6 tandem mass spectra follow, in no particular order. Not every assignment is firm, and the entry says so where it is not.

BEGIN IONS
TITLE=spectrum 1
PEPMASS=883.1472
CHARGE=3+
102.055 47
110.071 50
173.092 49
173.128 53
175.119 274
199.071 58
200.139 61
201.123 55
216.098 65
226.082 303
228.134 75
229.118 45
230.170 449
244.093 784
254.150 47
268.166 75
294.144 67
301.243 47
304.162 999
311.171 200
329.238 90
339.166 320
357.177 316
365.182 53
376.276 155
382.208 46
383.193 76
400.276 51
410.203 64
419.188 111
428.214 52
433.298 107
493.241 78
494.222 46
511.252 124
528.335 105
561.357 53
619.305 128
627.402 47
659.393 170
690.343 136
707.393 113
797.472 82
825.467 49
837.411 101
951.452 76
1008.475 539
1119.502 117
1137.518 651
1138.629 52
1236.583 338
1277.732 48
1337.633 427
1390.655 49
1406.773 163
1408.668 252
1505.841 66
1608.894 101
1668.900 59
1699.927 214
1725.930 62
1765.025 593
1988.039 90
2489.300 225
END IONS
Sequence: [TMT6plex]-TSQC[Carbamidomethyl]TLK[TMT6plex]EVYGFNPEGK[TMT6plex] picked at isotope +2
ID confidence: fairly high
Next best: none found
Elemental formula: C109[13C]12H192N25[15N]3O35S
Annotation: 102.055 is immonium E, 230.170 is cleaved tag, 376.276 is y1, 433.298 is y2, 659.393 is y4, 1277.732 is b7, 1406.773 is b8, 1505.841 is b9, 1668.900 is b10, 1725.930 is b11

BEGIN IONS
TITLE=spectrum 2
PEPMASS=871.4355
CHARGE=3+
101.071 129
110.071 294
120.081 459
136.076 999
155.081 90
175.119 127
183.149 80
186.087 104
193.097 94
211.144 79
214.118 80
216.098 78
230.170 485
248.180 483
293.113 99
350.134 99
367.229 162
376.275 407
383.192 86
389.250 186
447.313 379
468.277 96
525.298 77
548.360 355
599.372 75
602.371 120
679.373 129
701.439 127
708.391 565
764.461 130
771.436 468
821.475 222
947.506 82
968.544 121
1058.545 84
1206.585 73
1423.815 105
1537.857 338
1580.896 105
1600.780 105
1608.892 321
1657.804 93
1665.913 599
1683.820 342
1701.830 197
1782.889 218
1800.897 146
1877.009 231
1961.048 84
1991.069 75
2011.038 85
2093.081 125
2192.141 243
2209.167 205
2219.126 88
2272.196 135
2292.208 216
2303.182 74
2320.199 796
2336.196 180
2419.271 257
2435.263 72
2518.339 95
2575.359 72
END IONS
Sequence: [TMT6plex]-TTGIVMDSGDGVTHTVPIYEGYA
ID confidence: medium
Next best: none found
Annotation: 110.071 is immonium H, 136.076 is immonium Y, 230.170 is cleaved tag, 350.134 is internal YEG, 602.371 is b4, 701.439 is b5, 947.506 is b7, 1206.585 is b10, 1600.780 is b14, 1683.820 is b15-H2O, 1701.830 is b15, 1782.889 is b16-H2O, 1800.897 is b16, 2011.038 is b18

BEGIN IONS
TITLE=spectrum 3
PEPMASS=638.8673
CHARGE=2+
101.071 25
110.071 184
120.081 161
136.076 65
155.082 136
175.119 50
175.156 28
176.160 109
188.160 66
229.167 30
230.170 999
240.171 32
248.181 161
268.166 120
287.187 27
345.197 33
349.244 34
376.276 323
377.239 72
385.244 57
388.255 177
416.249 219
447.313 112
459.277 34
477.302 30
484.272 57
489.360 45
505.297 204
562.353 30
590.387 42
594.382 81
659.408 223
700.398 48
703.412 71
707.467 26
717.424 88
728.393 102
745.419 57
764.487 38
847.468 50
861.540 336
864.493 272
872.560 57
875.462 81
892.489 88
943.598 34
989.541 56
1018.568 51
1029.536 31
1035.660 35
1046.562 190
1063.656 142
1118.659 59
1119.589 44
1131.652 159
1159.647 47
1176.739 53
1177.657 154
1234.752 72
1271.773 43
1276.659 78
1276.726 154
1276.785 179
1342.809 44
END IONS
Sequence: [TMT6plex]-DRPFFPGLV
ID confidence: fairly high
Next best: none found
Elemental formula: C59[13C]4H94N13[15N]O14 | Cleavage: one end was not made by the enzyme
Annotation: 120.081 is immonium F, 230.170 is cleaved tag, 345.197 is b1, 385.244 is y4, 484.272 is b2-NH3, 717.424 is a4, 728.393 is b4-NH3, 745.419 is b4, 864.493 is a5, 875.462 is b5-NH3, 892.489 is b5, 989.541 is b6, 1018.568 is a7, 1029.536 is b7-NH3, 1046.562 is b7, 1131.652 is a8, 1159.647 is b8, 1276.726 is precursor

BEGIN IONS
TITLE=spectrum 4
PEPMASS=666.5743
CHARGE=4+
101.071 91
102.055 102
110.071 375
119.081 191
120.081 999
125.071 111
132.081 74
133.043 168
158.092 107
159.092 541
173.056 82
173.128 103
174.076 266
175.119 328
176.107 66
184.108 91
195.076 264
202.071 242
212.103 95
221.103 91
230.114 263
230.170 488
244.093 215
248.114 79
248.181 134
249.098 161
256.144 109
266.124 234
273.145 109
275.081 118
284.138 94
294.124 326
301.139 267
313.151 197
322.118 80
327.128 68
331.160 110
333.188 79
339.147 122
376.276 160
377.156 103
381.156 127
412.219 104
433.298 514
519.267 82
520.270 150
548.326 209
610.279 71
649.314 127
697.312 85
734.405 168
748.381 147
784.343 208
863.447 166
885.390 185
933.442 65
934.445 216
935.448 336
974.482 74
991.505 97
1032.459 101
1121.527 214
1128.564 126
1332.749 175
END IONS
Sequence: TQTVC[Carbamidomethyl]NFTDGALVQHQEWDGK[TMT6plex]
ID confidence: fairly high
Next best: none found
Elemental formula: C112[13C]4H176N31[15N]O38S
Annotation: 101.071 is immonium Q, 102.055 is immonium E, 110.071 is immonium H, 120.081 is immonium F, 133.043 is immonium C(cam), 159.092 is immonium W, 212.103 is b2-H2O, 230.114 is b2, 230.170 is cleaved tag, 244.093 is internal DGA, 313.151 is b3-H2O, 331.160 is b3, 376.276 is y1, 412.219 is b4-H2O, 433.298 is y2, 548.326 is y3, 734.405 is y4, 863.447 is y5, 974.482 is y6-NH3, 991.505 is y6, 1128.564 is y7

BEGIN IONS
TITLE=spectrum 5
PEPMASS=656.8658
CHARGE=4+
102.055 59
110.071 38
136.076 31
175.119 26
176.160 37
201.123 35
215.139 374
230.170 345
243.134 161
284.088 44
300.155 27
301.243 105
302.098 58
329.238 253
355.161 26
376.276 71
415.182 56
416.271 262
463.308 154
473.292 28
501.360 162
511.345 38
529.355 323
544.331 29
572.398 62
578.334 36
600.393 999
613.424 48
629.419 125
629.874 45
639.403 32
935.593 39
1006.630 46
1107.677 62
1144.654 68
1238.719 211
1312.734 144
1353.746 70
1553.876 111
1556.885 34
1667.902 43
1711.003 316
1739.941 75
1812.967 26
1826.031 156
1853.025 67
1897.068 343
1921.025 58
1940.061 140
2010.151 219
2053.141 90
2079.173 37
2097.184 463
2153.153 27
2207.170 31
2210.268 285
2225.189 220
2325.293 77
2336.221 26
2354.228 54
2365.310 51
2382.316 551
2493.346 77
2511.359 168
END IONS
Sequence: LEGDLSLADK[TMT6plex]DMTAK[TMT6plex]DSK[TMT6plex]
ID confidence: high
Next best: none found
Elemental formula: C104[13C]12H197N24[15N]3O38S
Annotation: 102.055 is immonium E, 201.123 is internal LS, 215.139 is a2, 230.170 is cleaved tag, 243.134 is b2, 284.088 is internal EGD-H2O, 300.155 is b3, 302.098 is internal EGD, 376.276 is y1, 415.182 is b4, 463.308 is y2, 473.292 is internal DK[TMT6plex], 544.331 is internal ADK[TMT6plex], 578.334 is y3, 935.593 is y4, 1006.630 is y5, 1107.677 is y6, 1238.719 is y7, 1312.734 is precursor++, 1353.746 is y8, 1711.003 is y9, 1826.031 is y10, 1897.068 is y11, 2010.151 is y12, 2079.173 is y13-H2O, 2097.184 is y13, 2210.268 is y14, 2325.293 is y15, 2365.310 is y16-NH3, 2382.316 is y16, 2493.346 is y17-H2O, 2511.359 is y17

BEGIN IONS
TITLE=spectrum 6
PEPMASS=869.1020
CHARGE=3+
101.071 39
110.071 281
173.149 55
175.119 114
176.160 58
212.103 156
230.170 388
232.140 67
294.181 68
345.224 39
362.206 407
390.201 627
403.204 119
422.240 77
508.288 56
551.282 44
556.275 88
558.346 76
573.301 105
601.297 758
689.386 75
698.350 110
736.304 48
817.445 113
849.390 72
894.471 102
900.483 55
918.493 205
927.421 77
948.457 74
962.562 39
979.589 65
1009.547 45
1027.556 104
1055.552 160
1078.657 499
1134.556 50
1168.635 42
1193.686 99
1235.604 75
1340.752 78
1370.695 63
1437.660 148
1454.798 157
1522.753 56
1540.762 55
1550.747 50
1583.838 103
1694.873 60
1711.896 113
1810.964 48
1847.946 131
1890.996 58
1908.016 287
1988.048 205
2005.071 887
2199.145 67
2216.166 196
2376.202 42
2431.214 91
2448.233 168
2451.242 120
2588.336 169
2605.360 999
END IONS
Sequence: [TMT6plex]-LSQMQTHISDTSVVLSMDNNR
ID confidence: high
Next best: none found
Elemental formula: C104[13C]4H182N31[15N]O38S2 | Cleavage: one end was not made by the enzyme
Annotation: 101.071 is immonium Q, 110.071 is immonium H, 175.119 is y1, 230.170 is cleaved tag, 403.204 is y3, 558.346 is b3, 689.386 is b4, 736.304 is y6, 817.445 is b5, 849.390 is y7, 900.483 is b6-H2O, 918.493 is b6, 948.457 is y8, 1027.556 is a7, 1055.552 is b7, 1134.556 is y10, 1168.635 is b8, 1235.604 is y11, 1370.695 is b10, 1437.660 is y13, 1540.762 is b12-H2O, 1550.747 is y14

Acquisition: The sample analysed here came from Homo sapiens. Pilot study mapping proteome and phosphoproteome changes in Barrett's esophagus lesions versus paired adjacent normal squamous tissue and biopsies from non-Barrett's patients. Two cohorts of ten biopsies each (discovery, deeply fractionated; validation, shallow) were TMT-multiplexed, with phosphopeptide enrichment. Enzyme used for proteolysis: trypsin. Instrument: Q Exactive HF-X. Note that fragments of known charge are reported as if singly charged.